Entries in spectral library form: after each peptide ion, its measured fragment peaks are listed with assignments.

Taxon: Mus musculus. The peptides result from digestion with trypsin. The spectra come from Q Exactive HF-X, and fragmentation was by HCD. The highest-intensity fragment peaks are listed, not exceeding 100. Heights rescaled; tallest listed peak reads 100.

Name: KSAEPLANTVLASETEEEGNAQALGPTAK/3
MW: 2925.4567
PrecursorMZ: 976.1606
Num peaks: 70
213.087 3 ET-H2O internal
217.082 4 SE internal
218.150 9 y_2
231.097 6 ET internal
241.081 5 EE-H2O internal
259.092 6 EE internal
300.119 5
309.156 3
327.166 4 GPTA internal
360.141 6 ETE internal
371.156 3
396.223 4 PLAN internal
416.260 25
447.737 7 b_9-H2O++
456.742 8 b_9++
473.271 100 y_5
497.272 11 b_10-H2O++
506.278 7 b_10++
523.765 8
562.820 8 b_11++
586.355 32 y_6
598.339 8 b_12++
646.289 13
657.392 35 y_7
681.808 23
682.299 12
697.383 15 b_7
738.350 12
767.813 6
768.444 8
785.452 22 y_8
811.433 7 b_8
841.076 7
856.489 22 y_9
912.481 15 b_9
970.535 18 y_10
1011.544 42 b_10
1027.552 55 y_11
1046.525 43
1124.630 27 b_11
1156.594 27 y_12
1195.652 37 b_12
1230.640 5
1268.617 6 y_13-NH3
1282.700 7 b_13
1285.639 23 y_13
1363.792 3
1393.724 3 b_14-H2O
1396.681 3 y_14-H2O
1397.656 4 y_14-NH3
1411.736 12 b_14
1414.677 13 y_14
1498.702 3 y_15-NH3
1512.786 5 b_15
1514.768 2
1515.730 14 y_15
1627.764 2 y_16-NH3
1641.837 5 b_16
1643.815 2
1644.775 4 y_16
1714.794 3 y_17-NH3
1731.802 6 y_17
1770.881 4 b_17
1802.860 4 y_18
1899.931 4 b_18
1900.906 3
1915.901 2 y_19
1916.908 2 y_19 isotope
1956.910 1
2143.007 1
Confidence in the match: 99%

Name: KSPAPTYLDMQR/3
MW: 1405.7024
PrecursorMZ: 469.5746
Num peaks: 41
98.060 2
120.081 52
129.102 68
136.076 100 imm(Y)
143.118 40
171.113 37
175.119 50 y_1
201.123 14
205.100 17
229.118 13
233.128 18
255.145 11
283.140 31
351.225 15
359.240 6
383.732 8
384.225 11 b_4
392.871 6
434.217 20 y_3
435.570 43
522.793 35
538.299 15
540.278 24
549.244 37 y_4
588.802 18
604.326 80
652.851 25
656.409 62
662.330 18 y_5
700.418 6
703.398 5
704.357 20
745.392 7 b_7
776.340 4
824.454 4
825.382 7 y_6
832.453 6
841.490 12
847.480 8
856.535 5
1003.596 3
Confidence in the match: 99%

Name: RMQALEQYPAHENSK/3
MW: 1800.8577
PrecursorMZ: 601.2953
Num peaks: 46
129.102 38 y_1-H2O
130.086 12 y_1-NH3
136.076 100 imm(Y)
145.076 10
147.113 24 y_1
175.119 38
227.176 20
233.165 16
240.098 11
258.144 11
261.160 8
276.155 20
326.243 8
348.190 8 y_3
365.190 10 b_6++
375.224 21
391.693 36 y_7++
416.208 10 b_3
435.199 8 PAHE internal
464.174 8
477.231 12 y_4
487.245 42 b_4
488.243 10
583.135 17
583.344 10
591.947 9
592.152 11
592.353 14
595.633 9
729.371 58 b_6
754.375 8
764.367 9 y_7-H2O
782.379 93 y_7
829.433 10 a_7
833.427 4
840.410 5 b_7-NH3
857.430 65 b_7
924.379 11
945.440 12 y_8
992.499 18 a_8
1020.491 18 b_8
1045.464 4
1056.473 5 y_9-NH3
1073.511 3 y_9
1188.574 4 b_10
1202.541 2 y_10
Confidence in the match: 99%

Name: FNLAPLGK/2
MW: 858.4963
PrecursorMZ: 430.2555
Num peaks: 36
70.066 30 imm(P)
72.081 28
84.045 10
84.081 40 imm(K-NH3)
86.097 100 imm(L/I)
98.985 16
110.072 16
120.081 74 imm(F)
129.102 36 y_1-H2O
136.076 12
147.113 18 y_1
175.119 16
201.123 15
204.134 13 y_2
217.098 7
262.119 12 b_2
282.154 7
283.160 11
315.202 6
342.019 7
359.028 12
360.029 39
361.026 10
385.205 7
412.218 10
413.202 6
414.271 21 y_4
485.306 6 y_5
503.282 5
592.850 1
593.310 1
598.397 4 y_6
607.397 3
618.799 1
695.402 2 y_7-NH3
712.442 2 y_7
Confidence in the match: 99%